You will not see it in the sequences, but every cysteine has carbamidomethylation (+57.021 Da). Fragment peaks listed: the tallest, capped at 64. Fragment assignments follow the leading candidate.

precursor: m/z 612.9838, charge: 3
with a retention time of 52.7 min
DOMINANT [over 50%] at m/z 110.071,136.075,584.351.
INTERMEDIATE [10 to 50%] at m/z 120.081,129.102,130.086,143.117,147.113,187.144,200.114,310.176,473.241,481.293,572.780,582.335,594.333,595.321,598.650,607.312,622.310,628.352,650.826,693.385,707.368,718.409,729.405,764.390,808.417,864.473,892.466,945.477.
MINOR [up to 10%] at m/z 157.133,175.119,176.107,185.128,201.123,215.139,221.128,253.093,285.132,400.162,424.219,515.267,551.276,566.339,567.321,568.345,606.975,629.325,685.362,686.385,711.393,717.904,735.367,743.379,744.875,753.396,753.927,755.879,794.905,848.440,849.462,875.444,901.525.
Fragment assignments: y1 (147.113) | y2 (310.176) | y3 (424.219) | y6 (693.385) | y7 (808.417) | y8 (945.477) | y8++ (473.241) | y12++ (735.367) | b1 (200.114) | b4 (481.293) | b5 (628.352) | b6 (729.405) | b7 (892.466) | b8++ (515.267) | b9++ (572.780) | b10++ (622.310) | b11++ (650.826) | b12++ (707.368) | b13++ (764.390) | y1-H2O (129.102) | y1-NH3 (130.086) | b6-H2O (711.393) | b7-NH3 (875.444) | b13-NH3++ (755.879) | a7 (864.473) | p-H2O+++ (606.975) | p-NH3+++ (607.312) | int(AI-CO) (157.133) | int(AI) (185.128) | int(HD) (253.093) | Imm-H (110.071) | Imm-F (120.081) | Imm-Y (136.075)
Assignment: [Carbamyl]-RPAIFTYHDVGLNYK - 55%
Observed mass: 1835.930 Da

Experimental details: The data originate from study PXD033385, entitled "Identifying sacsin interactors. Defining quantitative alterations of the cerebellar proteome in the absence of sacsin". The study covers Homo sapiens and Mus musculus. Sample conditions: strain: C57BL/6; material: cerebellum; genotype: Sacs knockout; extract: whole tissue lysate (8 M urea); method: Orbitrap Exploris 480. Digestion: trypsin. The spectra were recorded with HCD fragmentation.